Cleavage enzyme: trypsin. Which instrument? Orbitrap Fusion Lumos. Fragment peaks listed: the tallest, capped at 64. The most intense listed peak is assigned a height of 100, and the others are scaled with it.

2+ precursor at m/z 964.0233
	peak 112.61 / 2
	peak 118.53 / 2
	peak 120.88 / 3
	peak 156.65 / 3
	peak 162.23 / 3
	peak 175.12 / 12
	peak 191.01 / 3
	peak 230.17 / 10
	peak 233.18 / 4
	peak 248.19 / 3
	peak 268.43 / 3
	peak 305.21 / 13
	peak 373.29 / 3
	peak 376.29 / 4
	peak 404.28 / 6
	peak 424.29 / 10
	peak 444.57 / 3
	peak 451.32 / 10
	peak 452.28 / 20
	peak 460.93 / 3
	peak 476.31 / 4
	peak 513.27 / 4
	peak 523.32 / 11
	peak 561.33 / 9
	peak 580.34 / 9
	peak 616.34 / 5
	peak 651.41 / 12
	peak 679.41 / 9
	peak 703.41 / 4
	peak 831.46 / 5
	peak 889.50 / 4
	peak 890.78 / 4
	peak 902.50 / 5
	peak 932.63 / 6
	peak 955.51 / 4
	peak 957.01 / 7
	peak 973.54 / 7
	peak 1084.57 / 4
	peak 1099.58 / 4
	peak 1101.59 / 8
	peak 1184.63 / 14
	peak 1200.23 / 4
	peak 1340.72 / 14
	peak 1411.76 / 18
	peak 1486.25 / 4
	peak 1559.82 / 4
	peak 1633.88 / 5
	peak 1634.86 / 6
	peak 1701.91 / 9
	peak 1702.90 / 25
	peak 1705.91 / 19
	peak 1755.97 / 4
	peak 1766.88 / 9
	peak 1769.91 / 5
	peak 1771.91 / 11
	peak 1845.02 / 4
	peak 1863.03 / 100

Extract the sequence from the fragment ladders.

The precursor is at m/z 964.0233, its charge is 2+, and its neutral mass is 1926.032 Da.

y series from the C-terminal end, starting value H2O + H+ (19.018):
y1 175.12: +156.10 = R
y 561.33: +386.21 = unidentified residues
y 703.41: +142.08 = possibly A + A
y 831.46: +128.05 = Q
y 902.50: +71.04 = A
y 973.54: +71.04 = A
y 1101.59: +128.05 = Q
What remains between the final y ion and the whole peptide (MH+)? 825.45 = unidentified residues

b series, read from the N-terminus, starting from a proton (1.007):
b1 452.28: +451.27 = F with the terminal +304.21
b2 523.32: +71.04 = A
b3 580.34: +57.02 = G
b4 679.41: +99.07 = V

From b 679.41, y 1101.59 and the neutral mass: 147.05 = M(+15.99)

Result: (tmtpro)-FAGVM(ox)QAAQ[142.08 Da][386.21 Da]R, incomplete where a mass is shown.

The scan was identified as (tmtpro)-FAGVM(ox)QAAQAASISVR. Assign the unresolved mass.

142.08 = AA (calculated 142.074)
386.21 = SISV (calculated 386.217)
Peptide mass: 1926.032 Da (calculated).

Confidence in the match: confident, 99%
Ion assignments: y1 (175.12) | whole tag (305.21) | a1 (424.29) | b1 (452.28) | b2 (523.32) | y5 (561.33) | b3 (580.34) | a4 (651.41) | b4 (679.41) | y7 (703.41) | y8 (831.46) | y9 (902.50) | precursor-NH3++ (955.51) | y10 (973.54) | y11-NH3 (1084.57) | y11 (1101.59) | y12-CH4SO (1184.63) | y14-CH4SO (1340.72) | y15-CH4SO (1411.76)